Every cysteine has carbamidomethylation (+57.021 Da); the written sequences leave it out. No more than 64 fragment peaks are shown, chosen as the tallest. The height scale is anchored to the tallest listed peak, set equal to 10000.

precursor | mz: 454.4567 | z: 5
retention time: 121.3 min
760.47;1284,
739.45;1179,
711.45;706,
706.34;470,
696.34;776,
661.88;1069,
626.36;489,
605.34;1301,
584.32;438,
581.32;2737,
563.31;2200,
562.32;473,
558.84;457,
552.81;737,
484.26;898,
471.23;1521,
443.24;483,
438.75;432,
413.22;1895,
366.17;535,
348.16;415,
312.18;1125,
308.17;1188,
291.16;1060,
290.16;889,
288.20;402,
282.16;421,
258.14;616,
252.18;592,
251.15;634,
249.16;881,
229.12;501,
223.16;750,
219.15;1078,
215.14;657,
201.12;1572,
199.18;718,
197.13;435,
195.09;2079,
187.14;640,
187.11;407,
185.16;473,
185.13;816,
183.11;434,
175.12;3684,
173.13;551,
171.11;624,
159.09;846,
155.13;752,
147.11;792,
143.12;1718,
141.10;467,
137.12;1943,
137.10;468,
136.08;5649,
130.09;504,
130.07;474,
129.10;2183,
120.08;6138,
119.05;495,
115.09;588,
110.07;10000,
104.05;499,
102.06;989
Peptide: HGLYLPTRVTAIHIDPATHR
Posterior probability: 0.99
Other possibilities: none close
Elemental formula: C102H162N32O27 | Explained intensity: 62% | Protein: Fatty acid synthase (FASN, P49327) | Residues: 1044-1063 | Protein's organism: Homo sapiens
Fragment matches: y1 at 175.12; y2 at 312.18; y3 at 413.22; y4 at 484.26; y5 at 581.32; y5 2+ at 291.16; y6 at 696.34; y15 3+ at 562.32; b2 at 195.09; b3 at 308.17; b4 at 471.23; b5 at 584.32; b11 2+ at 605.34; b12 2+ at 661.88; b15 3+ at 563.31; y5-H2O 2+ at 282.16; b3-H2O at 290.16; a4 at 443.24; internal GL-CO at 143.12; internal GL at 171.11; internal VT-CO at 173.13; internal VT-H2O at 183.11; internal AI at 185.13; internal VT at 201.12; internal IH-CO at 223.16; internal ID at 229.12; internal IH at 251.15; internal HID at 366.17; internal PTRVTA at 626.36; immonium H at 110.07; immonium Y at 136.08

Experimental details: Taxon: Homo sapiens. Sample details: material: breast tumour tissue (FFPE) spiked with super-SILAC mix. The sample was digested using trypsin. Fragment ions were generated by HCD.